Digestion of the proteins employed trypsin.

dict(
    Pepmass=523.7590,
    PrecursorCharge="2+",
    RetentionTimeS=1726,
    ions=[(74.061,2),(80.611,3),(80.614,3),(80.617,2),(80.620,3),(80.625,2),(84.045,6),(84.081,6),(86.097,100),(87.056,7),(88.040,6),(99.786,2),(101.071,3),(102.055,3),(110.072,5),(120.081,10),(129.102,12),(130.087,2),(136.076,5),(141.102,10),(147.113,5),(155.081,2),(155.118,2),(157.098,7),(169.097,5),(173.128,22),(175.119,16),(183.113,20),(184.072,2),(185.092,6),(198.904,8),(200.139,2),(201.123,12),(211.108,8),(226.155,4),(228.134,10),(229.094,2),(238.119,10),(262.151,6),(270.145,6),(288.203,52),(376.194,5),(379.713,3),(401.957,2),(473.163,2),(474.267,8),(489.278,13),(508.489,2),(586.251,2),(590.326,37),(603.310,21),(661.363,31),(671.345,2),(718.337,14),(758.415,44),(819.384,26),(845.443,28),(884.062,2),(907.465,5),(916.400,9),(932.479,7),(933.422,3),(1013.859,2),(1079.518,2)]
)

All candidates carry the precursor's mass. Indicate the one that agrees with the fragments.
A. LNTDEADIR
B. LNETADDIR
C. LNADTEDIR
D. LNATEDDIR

Best fit: A
Matched b and y ions by option: 8 for A, 5 for B, 5 for C and 5 for D.

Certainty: confident, 99%
Marked peaks: 175.119: y1; 288.203: y2; 474.267: y4; 603.310: y5; 718.337: y6; 819.384: y7; 933.422: y8; 228.134: b2; 916.400: y8-NH3; 211.108: b2-NH3; 200.139: a2; 74.061: imm. T; 84.045: imm. E-H2O; 86.097: imm. L/I; 87.056: imm. N; 88.040: imm. D; 102.055: imm. E